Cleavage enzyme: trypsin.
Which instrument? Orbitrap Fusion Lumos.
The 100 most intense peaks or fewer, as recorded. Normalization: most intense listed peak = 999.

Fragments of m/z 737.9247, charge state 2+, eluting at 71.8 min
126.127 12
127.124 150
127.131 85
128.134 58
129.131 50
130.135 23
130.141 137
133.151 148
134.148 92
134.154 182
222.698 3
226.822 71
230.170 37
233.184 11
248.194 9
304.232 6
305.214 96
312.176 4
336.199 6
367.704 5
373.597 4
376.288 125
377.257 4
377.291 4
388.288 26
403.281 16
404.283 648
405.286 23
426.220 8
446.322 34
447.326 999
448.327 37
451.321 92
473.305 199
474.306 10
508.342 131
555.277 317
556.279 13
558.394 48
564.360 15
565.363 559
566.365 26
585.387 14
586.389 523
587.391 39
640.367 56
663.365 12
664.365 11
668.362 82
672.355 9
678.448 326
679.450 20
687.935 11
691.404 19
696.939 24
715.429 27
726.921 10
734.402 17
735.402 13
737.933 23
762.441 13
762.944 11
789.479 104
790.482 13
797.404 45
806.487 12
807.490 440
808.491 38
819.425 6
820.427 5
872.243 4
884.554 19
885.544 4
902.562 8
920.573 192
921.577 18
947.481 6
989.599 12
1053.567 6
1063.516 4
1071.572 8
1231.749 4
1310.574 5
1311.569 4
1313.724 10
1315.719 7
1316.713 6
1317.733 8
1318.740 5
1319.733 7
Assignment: [+304.2071]-VC[+47.9847]LELGGK[+304.2071] (confidence 0.90)
Modified residues: a TMTpro tag on the N-terminus, trioxidation on C2 and a TMTpro tag on K8; Molecular formula: C51[13C]14H113N11[15N]4O20S; Precursor error: -0.7 ppm; Intensity explained: 64%; Bonds covered: 7 of 7; Precursor neutral mass: 1473.835 Da
Peak labels: 451.32 y1; 508.34 y2; 565.36 y3; 678.45 y4; 807.49 y5; 920.57 y6; 1071.57 y7; 404.28 b1; 555.28 b2; 668.36 b3; 797.40 b4; 789.48 y5-H2O; 902.56 y6-H2O; 1053.57 y7-H2O; 376.29 a1; 640.37 a3; 305.21 intact tag; 126.13 tag reporter; 127.12 tag reporter; 127.13 tag reporter; 128.13 tag reporter; 129.13 tag reporter; 130.14 tag reporter; 130.14 tag reporter; 133.15 tag reporter; 134.15 tag reporter; 134.15 tag reporter; 377.29 a1+i; 405.29 b1+i; 556.28 b2+i; 566.37 y3+i; 679.45 y4+i; 790.48 y5-H2O+i; 808.49 y5+i; 921.58 y6+i